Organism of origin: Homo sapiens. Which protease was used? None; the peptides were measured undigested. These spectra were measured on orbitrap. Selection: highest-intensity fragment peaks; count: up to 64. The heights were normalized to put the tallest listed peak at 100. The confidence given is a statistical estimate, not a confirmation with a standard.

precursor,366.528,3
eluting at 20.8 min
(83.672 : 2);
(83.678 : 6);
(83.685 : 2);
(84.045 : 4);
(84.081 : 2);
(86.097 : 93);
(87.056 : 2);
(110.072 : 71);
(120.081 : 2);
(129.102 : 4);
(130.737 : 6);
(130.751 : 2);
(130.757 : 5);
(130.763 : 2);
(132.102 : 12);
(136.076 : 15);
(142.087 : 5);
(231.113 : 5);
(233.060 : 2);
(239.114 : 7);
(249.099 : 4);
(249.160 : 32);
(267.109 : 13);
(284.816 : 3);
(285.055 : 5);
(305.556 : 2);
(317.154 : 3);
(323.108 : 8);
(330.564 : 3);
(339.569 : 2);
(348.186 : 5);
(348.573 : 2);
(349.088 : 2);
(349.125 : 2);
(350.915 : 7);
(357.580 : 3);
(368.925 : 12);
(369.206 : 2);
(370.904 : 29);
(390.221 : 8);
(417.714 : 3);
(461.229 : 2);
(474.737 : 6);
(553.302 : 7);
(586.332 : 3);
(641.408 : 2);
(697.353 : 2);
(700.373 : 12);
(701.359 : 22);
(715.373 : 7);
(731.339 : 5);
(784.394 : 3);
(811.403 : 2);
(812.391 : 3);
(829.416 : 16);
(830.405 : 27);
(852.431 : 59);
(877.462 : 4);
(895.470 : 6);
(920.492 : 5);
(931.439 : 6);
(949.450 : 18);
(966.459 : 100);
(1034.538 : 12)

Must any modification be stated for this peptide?
No, none to report.

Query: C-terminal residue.
Leucine or isoleucine (L/I)

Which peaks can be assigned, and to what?
132.102 [y1 +L] | 267.109 [b2 +HE] | 369.206 [b6++] | 852.431 [b7 +D] | 249.099 [b2-H2O] | 417.714 [b7-H2O++] | 949.450 [b8-NH3] | 474.737 [b8-H2O++] | 239.114 [a2] | 84.045 [imm E-H2O] | 84.081 [imm K-NH3] | 86.097 [imm L/I] | 87.056 [imm N] | 110.072 [imm H]

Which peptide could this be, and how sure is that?
HEKRVSDNL
Posterior probability: 95%

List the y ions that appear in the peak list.
y1.

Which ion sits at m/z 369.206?
The ion observed at m/z 369.206 is b6++. It represents the first 6 residues (HEKRVS), charge 2+.